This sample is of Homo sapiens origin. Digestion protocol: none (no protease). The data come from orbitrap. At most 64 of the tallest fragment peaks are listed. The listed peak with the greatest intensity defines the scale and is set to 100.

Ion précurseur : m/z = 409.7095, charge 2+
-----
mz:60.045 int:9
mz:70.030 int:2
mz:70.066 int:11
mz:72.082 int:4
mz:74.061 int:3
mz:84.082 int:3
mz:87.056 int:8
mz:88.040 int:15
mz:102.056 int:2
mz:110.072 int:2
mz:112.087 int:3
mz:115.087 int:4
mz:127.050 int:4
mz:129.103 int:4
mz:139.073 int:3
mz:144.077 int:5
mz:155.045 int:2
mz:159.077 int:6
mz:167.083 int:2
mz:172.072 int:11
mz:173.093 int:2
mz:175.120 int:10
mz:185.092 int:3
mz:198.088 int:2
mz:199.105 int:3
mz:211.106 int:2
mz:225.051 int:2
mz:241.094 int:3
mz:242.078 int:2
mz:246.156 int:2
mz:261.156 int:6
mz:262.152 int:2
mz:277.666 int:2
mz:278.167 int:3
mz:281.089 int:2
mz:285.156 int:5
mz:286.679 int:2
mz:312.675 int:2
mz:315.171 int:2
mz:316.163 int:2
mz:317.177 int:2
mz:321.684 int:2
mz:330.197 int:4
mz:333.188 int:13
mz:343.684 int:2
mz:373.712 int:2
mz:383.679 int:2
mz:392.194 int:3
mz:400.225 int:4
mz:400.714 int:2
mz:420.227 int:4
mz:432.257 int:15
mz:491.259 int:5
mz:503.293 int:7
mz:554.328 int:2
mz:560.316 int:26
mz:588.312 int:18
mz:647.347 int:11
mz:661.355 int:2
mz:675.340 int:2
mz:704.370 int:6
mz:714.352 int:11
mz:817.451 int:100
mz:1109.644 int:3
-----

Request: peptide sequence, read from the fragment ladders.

Charge 2+ and m/z 409.7095 put the neutral mass of the precursor at 817.404 Da.

The y series is read from the C-terminus and starts from water plus a proton (19.018):
y1 175.120: +156.102 = R
y2 246.156: +71.036 = A
y3 333.188: +87.032 = S
y4 432.257: +99.069 = V
y5 503.293: +71.036 = A
y6 560.316: +57.023 = G
y7 647.347: +87.031 = S
y8 704.370: +57.023 = G
Intact peptide (MH+) less the final y ion: 114.04 = N

Match = NGSGAVSAR, mass (calc.) = 817.404 Da.

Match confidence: almost certain
Peaks accounted for: Imm-S at 60.05; Imm-V at 72.08; a1+ at 87.06; Imm-R-NH3 at 112.09; a2+ at 144.08; b2-NH3+ at 155.05; b2+ at 172.07; y1+ at 175.12; b3-H2O+ at 241.09; b3-NH3+ at 242.08; y2+ at 246.16; y3-NH3+ at 316.16; y3+ at 333.19; y8-H2O++ at 343.68; y4+ at 432.26; y5+ at 503.29; y6+ at 560.32; y7+ at 647.35; y8+ at 704.37